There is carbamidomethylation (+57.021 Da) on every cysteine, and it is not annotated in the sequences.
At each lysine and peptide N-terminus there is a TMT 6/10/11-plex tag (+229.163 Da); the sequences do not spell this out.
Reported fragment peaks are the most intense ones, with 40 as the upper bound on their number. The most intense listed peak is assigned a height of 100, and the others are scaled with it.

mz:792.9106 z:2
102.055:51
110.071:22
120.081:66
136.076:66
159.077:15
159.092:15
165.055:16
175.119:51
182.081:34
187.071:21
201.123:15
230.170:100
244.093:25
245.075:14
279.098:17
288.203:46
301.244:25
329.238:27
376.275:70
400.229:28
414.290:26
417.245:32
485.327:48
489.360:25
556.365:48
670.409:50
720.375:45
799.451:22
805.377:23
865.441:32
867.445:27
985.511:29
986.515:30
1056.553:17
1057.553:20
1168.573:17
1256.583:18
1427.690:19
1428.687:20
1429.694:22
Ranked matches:
1) VFEDFVSDELR | high, 99%
Modified residues: only the fixed ones
Elemental formula: C69[13C]4H110N15[15N]O23
Theoretical neutral mass: 1583.8034 Da
Matched intensity: 41%
Source protein: Inactive C-alpha-formylglycine-generating enzyme 2 (SUMF2, Q8NBJ7)
Protein positions: 95-105
Taxon: Homo sapiens
Annotation: 102.055 -> Imm-E, 120.081 -> Imm-F, 175.119 -> y1, 230.170 -> whole tag, 288.203 -> y2, 301.244 -> a1, 329.238 -> b1, 417.245 -> y3, 720.375 -> b4, 865.441 -> y7, 867.445 -> b5, 1168.573 -> b8, 1256.583 -> y10

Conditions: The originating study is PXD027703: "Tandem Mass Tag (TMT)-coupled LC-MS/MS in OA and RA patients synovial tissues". Taxonomy: Homo sapiens. Conditions of this sample: run type: fraction series; material: synovial tissue; mixed groups: rheumatoid arthritis pools and osteoarthritis pools; extract: high pH reversed-phase peptide fraction. Proteins were proteolysed with trypsin. Tandem mass spectra were obtained on Q Exactive by means of HCD fragmentation.